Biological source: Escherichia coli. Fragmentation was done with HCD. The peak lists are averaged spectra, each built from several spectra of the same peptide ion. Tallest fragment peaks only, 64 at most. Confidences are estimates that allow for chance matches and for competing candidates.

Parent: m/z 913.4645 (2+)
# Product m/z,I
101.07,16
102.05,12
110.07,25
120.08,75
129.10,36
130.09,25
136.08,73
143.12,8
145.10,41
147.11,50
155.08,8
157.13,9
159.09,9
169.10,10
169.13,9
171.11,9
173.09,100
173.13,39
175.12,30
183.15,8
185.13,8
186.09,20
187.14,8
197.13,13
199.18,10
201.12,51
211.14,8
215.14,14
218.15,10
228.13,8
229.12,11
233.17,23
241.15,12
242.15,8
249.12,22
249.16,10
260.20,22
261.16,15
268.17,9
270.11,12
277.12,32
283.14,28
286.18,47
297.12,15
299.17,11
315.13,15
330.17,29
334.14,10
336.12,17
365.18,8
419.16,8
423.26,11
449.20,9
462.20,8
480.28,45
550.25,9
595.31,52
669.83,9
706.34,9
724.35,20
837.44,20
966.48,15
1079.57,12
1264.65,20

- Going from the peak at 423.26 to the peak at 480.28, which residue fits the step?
  Spacing 57.02 -> glycine (G), residue mass 57.02.

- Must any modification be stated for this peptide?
  Yes. Modification entry: deamidation on N12.

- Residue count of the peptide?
  Length: 16 residues.

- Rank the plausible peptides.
  TAIFEGQLELEN(+0.98)GYIK - confident

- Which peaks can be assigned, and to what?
  147.11 y(1) +K, 260.20 y(2) +I, 423.26 y(3) +Y, 480.28 y(4) +G, 595.31 y(5) +N(+0.98), 724.35 y(6) +E, 837.44 y(7) +L, 966.48 y(8) +E, 1079.57 y(9) +L, 1264.65 y(11) +GQ, 173.09 b(2) +TA, 286.18 b(3) +I, 129.10 y(1)-H2O, 130.09 y(1)-NH3, 706.34 y(6)-H2O, 155.08 b(2)-H2O, 268.17 b(3)-H2O, 145.10 a(2), 157.13 internal-AI-CO, 185.13 internal-AI, 186.09 internal-GQ, 233.17 internal-IF-CO, 242.15 internal-QL, 249.12 internal-FE-CO, 261.16 internal-IF, 277.12 internal-FE, 297.12 internal-EGQ-H2O, 299.17 internal-GQL, 315.13 internal-EGQ, 334.14 internal-FEG, 336.12 internal-N(+0.98)GY, 449.20 internal-N(+0.98)GYI, 462.20 internal-FEGQ, 101.07 imm Q, 102.05 imm E, 120.08 imm F, 136.08 imm Y